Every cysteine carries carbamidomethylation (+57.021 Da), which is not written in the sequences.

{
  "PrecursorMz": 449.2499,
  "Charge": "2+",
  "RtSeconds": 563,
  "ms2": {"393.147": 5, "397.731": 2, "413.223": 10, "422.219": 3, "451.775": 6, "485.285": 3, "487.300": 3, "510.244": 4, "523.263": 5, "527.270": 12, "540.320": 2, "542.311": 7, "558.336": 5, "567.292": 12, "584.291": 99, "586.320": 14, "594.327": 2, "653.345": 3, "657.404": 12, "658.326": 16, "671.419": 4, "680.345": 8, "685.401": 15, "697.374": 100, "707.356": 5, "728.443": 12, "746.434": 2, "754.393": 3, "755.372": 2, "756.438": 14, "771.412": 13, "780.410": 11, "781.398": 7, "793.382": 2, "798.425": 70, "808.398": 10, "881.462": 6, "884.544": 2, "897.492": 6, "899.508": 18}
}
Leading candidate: VTLGNHTR (99%)
Modifications: none
Calculated mass: 896.4828 Da
Error: +2.7 ppm
Matched intensity: 61%
Measured neutral mass: 896.485 Da
Annotation: y3 at 413.22; y4-NH3 at 510.24; y4 at 527.27; y5 at 584.29; y6-NH3 at 680.35; y6 at 697.37; y7-H2O at 780.41; y7-NH3 at 781.40; y7 at 798.43; precursor at 897.49

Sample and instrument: The sample analysed here came from Flavobacterium johnsoniae. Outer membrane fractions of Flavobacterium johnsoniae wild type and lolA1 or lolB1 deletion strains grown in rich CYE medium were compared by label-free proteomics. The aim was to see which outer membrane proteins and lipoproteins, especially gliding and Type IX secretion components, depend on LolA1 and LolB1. Proteolytic enzyme: trypsin. Instrument | timsTOF Pro.